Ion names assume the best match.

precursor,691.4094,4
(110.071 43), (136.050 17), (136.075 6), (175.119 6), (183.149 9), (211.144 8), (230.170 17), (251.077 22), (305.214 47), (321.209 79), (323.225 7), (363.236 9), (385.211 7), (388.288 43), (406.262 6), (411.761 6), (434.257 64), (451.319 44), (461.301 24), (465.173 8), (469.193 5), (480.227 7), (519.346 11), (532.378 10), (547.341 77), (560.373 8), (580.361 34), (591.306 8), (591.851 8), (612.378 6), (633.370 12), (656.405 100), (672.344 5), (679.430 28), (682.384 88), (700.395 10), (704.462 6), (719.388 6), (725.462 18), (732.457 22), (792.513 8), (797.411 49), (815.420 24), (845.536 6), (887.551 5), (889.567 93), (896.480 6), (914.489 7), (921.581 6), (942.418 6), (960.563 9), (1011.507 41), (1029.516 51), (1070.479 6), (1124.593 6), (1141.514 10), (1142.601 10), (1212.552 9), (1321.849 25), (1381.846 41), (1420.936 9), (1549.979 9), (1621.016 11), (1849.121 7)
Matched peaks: 451.319 (y1 +K(+304.21)) | 580.361 (y2 +E) | 679.430 (y3 +V) | 792.513 (y4 +L) | 889.567 (y5 +P) | 1420.936 (y7 +VK(+304.21)) | 1549.979 (y8 +E) | 1621.016 (y9 +A) | 1849.121 (y11 +DL) | 434.257 (b1 +(+304.21)-E) | 547.341 (b2 +L) | 700.395 (b3 +H(+15.99)) | 815.420 (b4 +D) | 914.489 (b5 +V) | 1029.516 (b6 +D) | 1142.601 (b7 +L) | 682.384 (b3-H2O) | 797.411 (b4-H2O) | 896.480 (b5-H2O) | 1011.507 (b6-H2O) | 1124.593 (b7-H2O) | 406.262 (a1) | 519.346 (a2) | 183.149 (int(PL-CO)) | 211.144 (int(PL)) | 532.378 (int(VK(+304.21))) | 732.457 (int(AEVK(+304.21))) | 110.071 (imm. H) | 305.214 (intact tag)
ID: (+304.21)-ELH(+15.99)DVDLAEVK(+304.21)PLVEK(+304.21), 90%
Modified residues: a TMTpro tag on the N-terminus, oxidation on H3, a TMTpro tag on K11 and a TMTpro tag on K16 | Chemical formula: C106[13C]21H211N23[15N]6O37 | Calculated monoisotopic mass: 2761.6047 Da | Intensity explained: 60% | Backbone bonds with an ion: 14 of 15 | Protein match: Protein NDRG1 (Ndrg1, Q62433) | Taxon: Mus musculus | Measured neutral mass: 2761.608 Da | Order not shown by the fragments: V10-K11

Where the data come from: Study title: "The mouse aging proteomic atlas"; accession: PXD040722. Organism of origin: Mus musculus. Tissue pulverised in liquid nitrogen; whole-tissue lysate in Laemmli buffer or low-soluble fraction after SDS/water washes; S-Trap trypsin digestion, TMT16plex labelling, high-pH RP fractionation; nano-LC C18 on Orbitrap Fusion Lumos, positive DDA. The sample: strain: C57BL/6J; genotype: wild type; mixed in run: ages 6, 15, 24 and 30 months. For digestion, trypsin was used. The peptides were measured on Orbitrap Fusion Lumos.